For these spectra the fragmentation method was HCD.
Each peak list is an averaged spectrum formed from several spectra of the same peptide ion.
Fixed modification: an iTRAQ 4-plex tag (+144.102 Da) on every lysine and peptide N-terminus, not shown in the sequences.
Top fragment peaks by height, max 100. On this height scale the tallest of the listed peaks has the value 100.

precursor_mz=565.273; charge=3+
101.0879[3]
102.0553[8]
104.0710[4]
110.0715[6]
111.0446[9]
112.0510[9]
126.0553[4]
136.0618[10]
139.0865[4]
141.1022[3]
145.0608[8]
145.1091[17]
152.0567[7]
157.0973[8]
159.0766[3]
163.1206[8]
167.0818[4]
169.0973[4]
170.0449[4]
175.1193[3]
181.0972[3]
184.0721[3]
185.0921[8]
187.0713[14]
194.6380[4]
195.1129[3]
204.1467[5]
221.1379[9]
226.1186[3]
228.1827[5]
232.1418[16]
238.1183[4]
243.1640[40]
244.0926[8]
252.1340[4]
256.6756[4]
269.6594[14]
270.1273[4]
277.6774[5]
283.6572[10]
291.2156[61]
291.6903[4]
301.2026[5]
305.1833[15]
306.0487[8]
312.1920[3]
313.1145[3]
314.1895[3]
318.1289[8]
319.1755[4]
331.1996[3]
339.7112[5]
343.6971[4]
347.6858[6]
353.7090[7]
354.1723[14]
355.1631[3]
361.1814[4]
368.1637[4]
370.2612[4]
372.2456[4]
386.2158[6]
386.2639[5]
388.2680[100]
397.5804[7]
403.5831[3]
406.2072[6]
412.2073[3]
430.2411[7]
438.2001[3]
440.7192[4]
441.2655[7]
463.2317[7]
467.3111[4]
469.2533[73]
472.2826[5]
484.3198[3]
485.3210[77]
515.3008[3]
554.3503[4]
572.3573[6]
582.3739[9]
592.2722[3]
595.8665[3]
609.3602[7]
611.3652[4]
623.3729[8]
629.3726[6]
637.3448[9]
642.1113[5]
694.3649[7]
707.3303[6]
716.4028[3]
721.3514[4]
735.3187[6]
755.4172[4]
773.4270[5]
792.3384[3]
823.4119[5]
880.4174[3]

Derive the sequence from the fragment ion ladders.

With a charge of 3+, the precursor at m/z 565.273 amounts to 1692.797 Da as a neutral molecule.

y ions, from the C-terminus, starting at water plus a proton (19.018):
y1 291.2156: +272.1978 = K(+144.10)
y2 388.2680: +97.0524 = P
y3 485.3210: +97.0530 = P
y4 572.3573: +87.0363 = S
y5 629.3726: +57.0153 = G
y6 716.4028: +87.0302 = S
y7 773.4270: +57.0242 = G
Subtracting the last y ion from MH+: 920.38 = an unread stretch

We read the b series from the N-terminus, starting from a proton (1.007):
b1 232.1418: +231.1345 = S with the terminal +144.10
b3 386.2158: +154.0740 = a gap that could be G + P
b 735.3187: +349.1029 = an unread stretch
b 792.3384: +57.0197 = G

Across the two ladders, b 792.3384 to the complement of y 773.4270: 129.05 = E

Putting the steps together: S<154.0740><349.1029>GEGSGSPPK. This is not a full sequence.

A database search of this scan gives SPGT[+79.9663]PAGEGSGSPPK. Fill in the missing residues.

PG weighs 154.074, for the gap of 154.0740.
T[+79.9663]PA weighs 349.104, for the gap of 349.1029.
Total: 1692.796 Da calculated, 1692.797 Da from the precursor.

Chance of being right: 0.99
Ions assigned:
| m/z | ion |
|---|---|
| 102.0553 | imm. E |
| 141.1022 | PA-CO internal |
| 145.0608 | GS internal |
| 145.1091 | intact tag |
| 157.0973 | SP-CO internal |
| 159.0766 | GE-CO internal |
| 167.0818 | SP-H2O internal |
| 169.0973 | PA internal |
| 185.0921 | SP internal |
| 187.0713 | GE internal |
| 194.6380 | y2^2+ |
| 195.1129 | PP internal |
| 204.1467 | a1 |
| 226.1186 | PAG internal |
| 232.1418 | b1 |
| 243.1640 | y3^2+ |
| 244.0926 | GEG internal |
| 277.6774 | y4-H2O^2+ |
| 291.2156 | y1 |
| 301.2026 | a2 |
| 355.1631 | PAGE internal |
| 370.2612 | y2-H2O |
| 386.2158 | b3 |
| 388.2680 | y2 |
| 467.3111 | y3-H2O |
| 469.2533 | b4-H3PO4 |
| 485.3210 | y3 |
| 554.3503 | y4-H2O |
| 572.3573 | y4 |
| 611.3652 | y5-H2O |
| 629.3726 | y5 |
| 637.3448 | b6-H3PO4 |
| 694.3649 | b7-H3PO4 |
| 707.3303 | a6 |
| 716.4028 | y6 |
| 735.3187 | b6 |
| 755.4172 | y7-H2O |
| 773.4270 | y7 |
| 792.3384 | b7 |
| 823.4119 | b8-H3PO4 |